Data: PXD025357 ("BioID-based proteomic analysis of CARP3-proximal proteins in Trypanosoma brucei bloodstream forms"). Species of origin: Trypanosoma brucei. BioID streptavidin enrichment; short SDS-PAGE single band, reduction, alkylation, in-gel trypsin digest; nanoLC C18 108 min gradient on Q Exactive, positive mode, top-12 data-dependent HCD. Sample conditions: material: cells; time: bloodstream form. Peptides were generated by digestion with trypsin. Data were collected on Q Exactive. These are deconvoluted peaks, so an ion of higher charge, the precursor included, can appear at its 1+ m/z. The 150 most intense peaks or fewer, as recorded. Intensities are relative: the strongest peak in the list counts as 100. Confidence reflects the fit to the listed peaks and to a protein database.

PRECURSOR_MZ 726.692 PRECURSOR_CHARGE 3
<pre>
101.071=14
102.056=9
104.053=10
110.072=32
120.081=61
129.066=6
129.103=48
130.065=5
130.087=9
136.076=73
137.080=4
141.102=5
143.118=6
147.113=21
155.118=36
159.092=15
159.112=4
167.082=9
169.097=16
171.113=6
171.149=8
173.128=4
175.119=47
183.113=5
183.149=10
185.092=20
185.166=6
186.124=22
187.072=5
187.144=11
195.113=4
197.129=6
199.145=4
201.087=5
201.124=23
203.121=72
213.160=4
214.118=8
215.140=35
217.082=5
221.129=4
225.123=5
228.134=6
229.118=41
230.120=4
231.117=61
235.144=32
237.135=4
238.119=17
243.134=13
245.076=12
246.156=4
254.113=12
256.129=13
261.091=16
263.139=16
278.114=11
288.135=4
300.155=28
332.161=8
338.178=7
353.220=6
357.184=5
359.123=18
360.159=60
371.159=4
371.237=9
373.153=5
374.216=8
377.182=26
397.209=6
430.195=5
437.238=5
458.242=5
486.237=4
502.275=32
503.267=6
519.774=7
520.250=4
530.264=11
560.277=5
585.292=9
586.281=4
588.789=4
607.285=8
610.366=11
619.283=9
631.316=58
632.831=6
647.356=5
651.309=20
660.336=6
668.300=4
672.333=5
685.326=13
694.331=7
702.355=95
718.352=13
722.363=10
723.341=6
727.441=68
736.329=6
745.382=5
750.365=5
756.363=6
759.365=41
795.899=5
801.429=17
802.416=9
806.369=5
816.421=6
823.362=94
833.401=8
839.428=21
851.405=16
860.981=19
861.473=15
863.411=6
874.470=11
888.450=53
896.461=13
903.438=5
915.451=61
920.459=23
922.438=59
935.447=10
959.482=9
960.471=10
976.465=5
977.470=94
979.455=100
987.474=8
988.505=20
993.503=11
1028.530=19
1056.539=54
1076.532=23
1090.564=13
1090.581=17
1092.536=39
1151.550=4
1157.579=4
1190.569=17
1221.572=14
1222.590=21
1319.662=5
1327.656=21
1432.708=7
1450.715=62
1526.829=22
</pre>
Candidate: LDTTATFTPSSPASVAEQQAR, secure
PTMs: none | Formula: C92H148N26O35 | Cleavages seen: 13 of 20 | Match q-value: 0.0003 | Protein: Transmembrane protein (Tb07.26A24.380, Q57X92) | Protein positions: 379-399 | Taxon: Trypanosoma brucei | Neutral mass: 2177.054 Da | Order not shown by the fragments: L1-D2, T3-F7, P9-S11
Labelled peaks:
- 101.071: immonium Q
- 102.056: immonium E
- 120.081: immonium F
- 175.119: y1
- 201.124: a2
- 229.118: b2
- 230.120: b2 isotope
- 238.119: internal SPA-H2O
- 246.156: y2
- 256.129: internal SPA
- 300.155: internal VAE
- 357.184: y3-NH3
- 374.216: y3
- 502.275: y4
- 519.774: y10-H2O 2+
- 585.292: b6-H2O
- 607.285: y12-NH3 2+
- 631.316: y5
- 685.326: y6-NH3
- 702.355: y6
- 750.365: b7
- 801.429: y7
- 833.401: b8-H2O
- 851.405: b8
- 888.450: y8
- 959.482: y9
- 1056.539: y10
- 1327.656: y13